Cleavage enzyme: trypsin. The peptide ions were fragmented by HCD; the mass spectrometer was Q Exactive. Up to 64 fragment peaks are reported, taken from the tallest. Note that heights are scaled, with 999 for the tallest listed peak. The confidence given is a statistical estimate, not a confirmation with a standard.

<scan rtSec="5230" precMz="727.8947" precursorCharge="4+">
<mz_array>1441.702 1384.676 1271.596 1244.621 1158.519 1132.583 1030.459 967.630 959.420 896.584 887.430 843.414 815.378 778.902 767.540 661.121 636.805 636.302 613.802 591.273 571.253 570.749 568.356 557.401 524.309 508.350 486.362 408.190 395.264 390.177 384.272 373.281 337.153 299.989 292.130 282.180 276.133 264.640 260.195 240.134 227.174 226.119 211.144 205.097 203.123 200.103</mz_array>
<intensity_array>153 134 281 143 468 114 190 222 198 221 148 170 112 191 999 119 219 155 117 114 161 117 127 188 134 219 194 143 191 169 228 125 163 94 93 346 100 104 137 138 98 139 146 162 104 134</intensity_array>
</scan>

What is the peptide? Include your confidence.
GGSNSGLRDDAQLIGFQGPAAEPIAILLK (confidence 99%)

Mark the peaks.
260.195,y2
373.281,y3
486.362,y4
557.401,y5
767.540,y7
384.272,y7^2+
896.584,y8
568.356,y11^2+
959.420,b10
1030.459,b11
1158.519,b12
1271.596,b13
636.302,b13^2+
1384.676,b14
1441.702,b15
887.430,b18^2+
570.749,b12-H2O^2+
571.253,b12-NH3^2+
200.103,int(AQ)
205.097,int(GF)
211.144,int(PI)
226.119,int(GPA)
227.174,int(LI)
240.134,int(PAA)
276.133,int(FQ)
282.180,int(PIA)
390.177,int(GFQG)
395.264,int(PIAI)
508.350,int(PIAIL)
636.805,b13^2+ iso1